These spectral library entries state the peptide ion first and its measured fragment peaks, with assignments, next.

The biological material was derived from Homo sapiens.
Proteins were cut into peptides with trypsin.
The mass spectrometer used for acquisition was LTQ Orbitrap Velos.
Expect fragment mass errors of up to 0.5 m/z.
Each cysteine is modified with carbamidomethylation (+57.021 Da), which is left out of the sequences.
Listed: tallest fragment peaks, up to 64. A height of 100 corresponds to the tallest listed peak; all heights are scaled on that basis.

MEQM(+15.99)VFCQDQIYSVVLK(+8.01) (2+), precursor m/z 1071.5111
• 367.19 : 7 (y3)
• 553.34 : 13 (y5)
• 635.22 : 13 (b5)
• 713.49 : 11
• 716.37 : 18 (y6)
• 717.37 : 6 (y6 isotope)
• 756.35 : 6
• 782.31 : 12 (b6)
• 783.27 : 6 (b6 isotope)
• 793.40 : 7
• 795.42 : 9
• 829.47 : 11 (y7)
• 830.47 : 6 (y7 isotope)
• 844.26 : 7
• 879.48 : 9
• 890.49 : 7
• 932.58 : 15 (y15-H2O++)
• 940.57 : 13
• 941.58 : 27 (y15++)
• 957.52 : 18 (y8)
• 958.43 : 15
• 964.35 : 70
• 965.18 : 18
• 1018.48 : 25
• 1032.09 : 88
• 1039.06 : 86
• 1043.50 : 28
• 1045.29 : 25
• 1053.47 : 100
• 1054.46 : 74
• 1055.44 : 36
• 1185.37 : 8 (b9)
• 1200.54 : 14 (y10)
• 1201.58 : 9 (y10 isotope)
• 1209.69 : 11
• 1210.71 : 7
• 1247.77 : 8
• 1248.58 : 13
• 1258.69 : 6
• 1304.72 : 6
• 1343.58 : 6 (y11-NH3)
• 1357.69 : 7
• 1358.58 : 7
• 1359.59 : 7
• 1360.56 : 38 (y11)
• 1361.60 : 23 (y11 isotope)
• 1362.62 : 8
• 1426.45 : 15 (b11)
• 1427.39 : 8 (b11 isotope)
• 1445.76 : 17
• 1446.62 : 14
• 1492.72 : 8
• 1504.85 : 8
• 1505.63 : 9
• 1506.63 : 10
• 1507.62 : 48 (y12)
• 1508.62 : 31 (y12 isotope)
• 1589.49 : 7 (b12)
• 1590.49 : 7 (b12 isotope)
• 1606.61 : 11 (y13)
• 1607.70 : 8 (y13 isotope)
• 1753.62 : 7 (y14)
• 1775.56 : 8 (b14)
• 1874.48 : 7
Match confidence: 0.90
Competing matches: M(+15.99)EQMVFCQDQIYSVVLK(+8.01) (0.05)